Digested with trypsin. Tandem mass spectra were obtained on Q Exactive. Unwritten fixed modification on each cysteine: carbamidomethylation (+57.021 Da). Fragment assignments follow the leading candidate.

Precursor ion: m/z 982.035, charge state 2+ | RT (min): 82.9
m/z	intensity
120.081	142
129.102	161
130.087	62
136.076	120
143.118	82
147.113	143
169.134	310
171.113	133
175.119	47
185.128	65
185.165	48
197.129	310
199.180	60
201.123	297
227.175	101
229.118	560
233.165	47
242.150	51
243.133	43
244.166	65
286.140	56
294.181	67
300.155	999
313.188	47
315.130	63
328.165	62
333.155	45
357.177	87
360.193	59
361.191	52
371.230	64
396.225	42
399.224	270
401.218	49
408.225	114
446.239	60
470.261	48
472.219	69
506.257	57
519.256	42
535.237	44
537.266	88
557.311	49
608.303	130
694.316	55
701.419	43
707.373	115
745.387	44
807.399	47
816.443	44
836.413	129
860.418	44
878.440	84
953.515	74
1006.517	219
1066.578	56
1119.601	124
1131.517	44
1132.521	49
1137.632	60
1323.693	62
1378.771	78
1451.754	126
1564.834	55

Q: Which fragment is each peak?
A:
m/z 147.113: y1 +K
m/z 294.181: y2 +F
m/z 408.225: y3 +N
m/z 537.266: y4 +E
m/z 608.303: y5 +A
m/z 707.373: y6 +V
m/z 836.413: y7 +E
m/z 1006.517: y9 +GI
m/z 1119.601: y10 +I
m/z 1323.693: y12 +GF
m/z 1451.754: y14 +GA
m/z 1564.834: y15 +I
m/z 229.118: b2 +DI
m/z 300.155: b3 +A
m/z 399.224: b4 +V
m/z 129.102: y1-H2O
m/z 130.087: y1-NH3
m/z 519.256: y4-H2O
m/z 201.123: a2
m/z 371.230: a4
m/z 143.118: int. AV-CO
m/z 171.113: int. AV
m/z 185.128: int. IA
m/z 242.150: int. IGA
m/z 243.133: int. IE
m/z 315.130: int. AEN
m/z 333.155: int. GAGF
m/z 120.081: Imm-F

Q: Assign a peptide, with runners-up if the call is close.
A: DIAVIGAGFIGIEVAENFK
ID confidence: very strong

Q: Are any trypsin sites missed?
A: No missed sites.

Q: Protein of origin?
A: Coenzyme A disulfide reductase, putative (TDE_0153, Q73RD6), residues 155 to 173.